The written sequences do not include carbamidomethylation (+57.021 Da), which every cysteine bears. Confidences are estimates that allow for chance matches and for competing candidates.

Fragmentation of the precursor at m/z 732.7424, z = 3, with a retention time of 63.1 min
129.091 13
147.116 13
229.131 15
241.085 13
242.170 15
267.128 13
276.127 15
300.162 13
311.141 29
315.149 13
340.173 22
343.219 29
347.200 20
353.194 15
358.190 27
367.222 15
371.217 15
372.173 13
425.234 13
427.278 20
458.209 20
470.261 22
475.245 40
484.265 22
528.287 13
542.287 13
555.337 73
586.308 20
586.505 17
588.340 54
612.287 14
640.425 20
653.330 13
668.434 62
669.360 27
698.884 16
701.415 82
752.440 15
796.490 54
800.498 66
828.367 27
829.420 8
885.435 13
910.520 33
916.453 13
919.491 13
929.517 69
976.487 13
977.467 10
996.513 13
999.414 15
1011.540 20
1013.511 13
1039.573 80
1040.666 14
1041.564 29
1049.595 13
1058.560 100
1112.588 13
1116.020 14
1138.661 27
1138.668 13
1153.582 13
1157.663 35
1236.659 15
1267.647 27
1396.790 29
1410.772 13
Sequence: KLEALLQGGEVEEVILQAEK (confidence 99%)
Modifications: none; Chemical formula: C97H166N24O33; Intensity explained: 44%; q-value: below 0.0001; Source protein: NADH dehydrogenase [ubiquinone] 1 alpha subcomplex subunit 5 (Ndufa5, Q9CPP6); Precursor neutral mass: 2195.205 Da; Order taken from the database: K1-L6, Q17-E19
Fragment ions:
147.116,y1
475.245,y4
588.340,y5
701.415,y6
800.498,y7
929.517,y8
1058.560,y9
1157.663,y10
668.434,b6
796.490,b7
910.520,b9
1039.573,b10
1138.661,b11
1041.564,y9-NH3
425.234,b4-NH3

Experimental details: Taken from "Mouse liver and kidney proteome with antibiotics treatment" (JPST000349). The sample originates from Mus musculus. The study asks how dysbiosis (altered gut flora, for example after antibiotic treatment) changes protein levels in mouse liver and kidney, focusing on drug-metabolizing enzymes and transporters relevant to pharmacokinetics. The enzyme used for digestion was trypsin. Spectra from TripleTOF 5600.